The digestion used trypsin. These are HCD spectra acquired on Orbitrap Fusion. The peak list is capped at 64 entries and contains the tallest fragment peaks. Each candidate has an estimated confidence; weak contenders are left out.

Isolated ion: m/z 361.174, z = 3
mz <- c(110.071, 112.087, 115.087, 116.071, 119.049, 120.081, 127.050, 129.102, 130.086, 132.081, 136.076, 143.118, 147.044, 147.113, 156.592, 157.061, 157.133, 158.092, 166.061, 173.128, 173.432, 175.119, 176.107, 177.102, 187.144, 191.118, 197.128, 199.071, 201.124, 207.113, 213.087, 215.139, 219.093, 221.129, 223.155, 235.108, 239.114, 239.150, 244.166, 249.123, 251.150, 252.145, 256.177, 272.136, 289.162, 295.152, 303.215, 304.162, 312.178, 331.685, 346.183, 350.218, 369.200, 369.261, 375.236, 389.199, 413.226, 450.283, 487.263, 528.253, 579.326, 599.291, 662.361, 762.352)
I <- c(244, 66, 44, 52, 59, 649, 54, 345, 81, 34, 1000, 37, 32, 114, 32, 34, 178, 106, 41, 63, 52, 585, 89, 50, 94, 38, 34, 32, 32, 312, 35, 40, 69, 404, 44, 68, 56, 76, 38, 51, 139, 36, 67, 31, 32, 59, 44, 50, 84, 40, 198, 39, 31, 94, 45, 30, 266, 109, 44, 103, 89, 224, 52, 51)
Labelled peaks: {"136.076": "immonium Y", "120.081": "immonium F", "175.119": "y1", "221.129": "a2", "207.113": "y3^2", "413.226": "y3", "110.071": "immonium H", "599.291": "y5", "158.092": "y1-17", "528.253": "y4", "312.178": "y2", "235.108": "internal-AY", "112.087": "immonium R-17", "295.152": "y2-17", "239.114": "internal-TH", "249.123": "b2", "762.352": "y6", "156.592": "y2^2"}
Sequences that fit:
1. TFAYADTHR, probability 0.99
Modifications: none | Monoisotopic mass: 1080.4989 Da | Matched intensity: 59% | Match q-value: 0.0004 | Neutral mass: 1080.500 Da | Order not shown by the fragments: T1-F2